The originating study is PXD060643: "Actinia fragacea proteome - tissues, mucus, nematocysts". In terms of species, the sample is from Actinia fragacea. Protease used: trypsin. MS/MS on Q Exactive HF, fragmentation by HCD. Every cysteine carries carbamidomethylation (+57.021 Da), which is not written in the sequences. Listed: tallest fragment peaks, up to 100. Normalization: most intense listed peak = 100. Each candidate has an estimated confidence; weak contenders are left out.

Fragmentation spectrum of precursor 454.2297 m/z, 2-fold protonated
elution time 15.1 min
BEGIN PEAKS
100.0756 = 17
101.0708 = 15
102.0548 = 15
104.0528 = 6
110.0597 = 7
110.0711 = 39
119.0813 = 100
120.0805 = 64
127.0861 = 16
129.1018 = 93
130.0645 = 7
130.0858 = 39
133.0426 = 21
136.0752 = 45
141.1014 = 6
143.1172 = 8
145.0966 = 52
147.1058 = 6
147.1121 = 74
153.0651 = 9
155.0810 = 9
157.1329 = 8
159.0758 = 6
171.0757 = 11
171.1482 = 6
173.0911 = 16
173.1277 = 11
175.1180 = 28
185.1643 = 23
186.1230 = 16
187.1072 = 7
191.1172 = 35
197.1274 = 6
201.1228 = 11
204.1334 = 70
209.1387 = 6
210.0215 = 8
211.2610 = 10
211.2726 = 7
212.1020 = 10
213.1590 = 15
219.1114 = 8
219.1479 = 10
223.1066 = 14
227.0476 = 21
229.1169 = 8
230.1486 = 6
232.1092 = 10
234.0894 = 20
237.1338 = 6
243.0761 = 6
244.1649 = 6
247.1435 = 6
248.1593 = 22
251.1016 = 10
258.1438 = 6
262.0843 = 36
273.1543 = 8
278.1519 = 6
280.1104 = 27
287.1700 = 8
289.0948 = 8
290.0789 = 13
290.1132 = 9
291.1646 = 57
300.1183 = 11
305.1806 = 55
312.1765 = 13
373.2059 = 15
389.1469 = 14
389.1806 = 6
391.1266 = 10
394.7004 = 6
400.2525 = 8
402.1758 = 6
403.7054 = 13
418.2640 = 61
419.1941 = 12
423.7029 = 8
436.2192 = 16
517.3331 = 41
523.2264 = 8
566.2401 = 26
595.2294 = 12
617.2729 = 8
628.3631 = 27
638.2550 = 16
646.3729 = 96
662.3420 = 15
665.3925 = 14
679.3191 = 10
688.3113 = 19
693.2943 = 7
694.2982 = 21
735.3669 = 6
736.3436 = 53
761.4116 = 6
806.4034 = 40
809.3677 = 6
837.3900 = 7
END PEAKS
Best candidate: TCEVLGTK, near certain, 99%
Modified residues: only the fixed ones
Chemical formula: C37H66N10O14S
Calculated mass: 906.4481 Da
Error: -3.5 ppm
Cleavages seen: 7 of 7
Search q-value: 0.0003
Protein match: Tauropine dehydrogenase-like (LOC116298753, A0A6P8I762)
Position in protein: 160-167
Neutral mass: 906.445 Da
Fragment annotation:
| m/z | ion |
|---|---|
| 147.1121 | y1 |
| 248.1593 | y2 |
| 305.1806 | y3 |
| 418.2640 | y4 |
| 517.3331 | y5 |
| 646.3729 | y6 |
| 806.4034 | y7 |
| 403.7054 | y7 2+ |
| 262.0843 | b2 |
| 391.1266 | b3 |
| 129.1018 | y1-H2O |
| 130.0858 | y1-NH3 |
| 230.1486 | y2-H2O |
| 287.1700 | y3-H2O |
| 400.2525 | y4-H2O |
| 201.1228 | y4-NH3 2+ |
| 628.3631 | y6-H2O |
| 394.7004 | y7-H2O 2+ |
| 234.0894 | a2 |
| 389.1469 | int. CEV |
| 102.0548 | immonium E |
| 133.0426 | immonium C(cam) |